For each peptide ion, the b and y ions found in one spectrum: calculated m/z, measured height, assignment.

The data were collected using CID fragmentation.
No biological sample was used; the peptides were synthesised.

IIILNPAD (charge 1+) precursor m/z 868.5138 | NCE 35
302.13 7 y3
340.26 12 b3
416.18 12 y4
453.34 11 b4
529.26 10 y5
567.39 100 b5
642.35 13 y6
664.44 15 b6
735.48 52 b7
755.43 10 y7

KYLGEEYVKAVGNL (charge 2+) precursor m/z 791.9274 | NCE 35
246.14 2 y2
292.17 21 b2
303.17 5 y3
402.23 12 y4
405.25 18 b3
442.21 2 b7^2
462.27 9 b4
473.27 12 y5
555.80 7 b9^2
561.30 7 y10^2
591.31 28 b5
601.37 42 y6
640.85 100 b11^2
646.35 4 y12^2
669.36 28 b12^2
700.44 30 y7
720.36 39 b6
726.38 98 b13^2
727.88 25 y13^2
863.50 39 y8
883.42 26 b7
982.49 70 b8
992.54 39 y9
1110.58 32 b9
1121.58 18 y10
1178.61 61 y11
1181.62 26 b10
1280.69 54 b11
1291.69 93 y12
1337.71 9 b12

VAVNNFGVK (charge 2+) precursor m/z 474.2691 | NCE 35
147.11 3 y1
171.11 25 b2
225.64 10 y4^2
246.18 1 y2
270.18 8 b3
303.20 4 y3
384.22 2 b4
389.22 47 y7^2
424.73 11 y8^2
450.27 5 y4
498.27 1 b5
564.31 8 y5
678.36 46 y6
777.43 100 y7
801.43 3 b8
848.46 15 y8

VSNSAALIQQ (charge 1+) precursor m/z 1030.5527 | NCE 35
388.22 1 y3
501.30 12 y4
530.26 4 b6
572.34 11 y5
643.38 40 y6
730.41 5 y7
756.43 100 b8
844.45 5 y8
884.48 74 b9
931.48 3 y9

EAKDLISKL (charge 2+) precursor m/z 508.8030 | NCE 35
347.23 60 y3
408.76 40 y7^2
443.26 100 b8^2
444.21 100 b4
460.31 20 y4
573.40 40 y5
670.38 20 b6
688.42 40 y6

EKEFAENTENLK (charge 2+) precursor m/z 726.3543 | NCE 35
258.14 6 b2
374.24 4 y3
387.19 7 b3
424.21 1 y7^2
459.73 2 y8^2
475.22 1 b8^2
503.28 6 y4
534.26 4 b4
596.76 5 b10^2
604.33 4 y5
605.29 8 b5
653.30 2 b11^2
661.83 27 y11^2
718.37 100 y6
847.42 25 y7
848.38 13 b7
918.45 19 y8
949.43 2 b8
1065.52 16 y9
1078.47 2 b9
1192.51 1 b10
1194.56 9 y10
1305.60 4 b11

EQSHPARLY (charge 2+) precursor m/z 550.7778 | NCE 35
182.08 5 y1
258.11 2 b2
295.17 3 y2
310.18 3 y5^2
325.65 1 b6^2
345.14 1 b3
378.71 8 y6^2
403.70 6 b7^2
422.23 11 y7^2
451.27 29 y3
460.24 31 b8^2
482.20 14 b4
486.26 4 y8^2
522.30 4 y4
619.36 100 y5
650.29 2 b6
756.42 8 y6
806.39 3 b7
843.45 14 y7
919.47 7 b8

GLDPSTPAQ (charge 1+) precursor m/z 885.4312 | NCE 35
286.14 1 b3
315.17 75 y3
383.19 2 b4
416.21 13 y4
571.27 90 b6
600.30 100 y6
668.33 4 b7
715.33 37 y7
739.36 62 b8

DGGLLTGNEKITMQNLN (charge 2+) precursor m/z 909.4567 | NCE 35
343.16 4 b4
360.19 5 y3
456.25 5 b5
488.25 9 y4
557.29 5 b6
602.80 3 y10^2
614.31 2 b7
619.29 10 y5
665.84 3 b13^2
681.84 8 y12^2
720.33 17 y6
728.36 3 b8
729.87 9 b14^2
738.38 6 y13^2
786.89 24 b15^2
794.92 6 y14^2
823.43 3 y15^2
833.42 6 y7
843.43 100 b16^2
851.94 18 y16^2
857.40 8 b9
961.51 7 y8
985.49 7 b10
1090.56 4 y9
1098.58 36 b11
1199.63 21 b12
1204.60 4 y10
1261.62 13 y11
1330.67 28 b13
1362.67 12 y12
1458.73 19 b14
1475.75 3 y13
1572.77 4 b15

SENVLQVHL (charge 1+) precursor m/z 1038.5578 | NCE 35
331.12 3 b3
368.23 8 y3
430.19 12 b4
496.29 11 y4
543.28 11 b5
609.37 17 y5
671.34 17 b6
708.44 9 y6
770.40 55 b7
822.48 17 y7
907.46 100 b8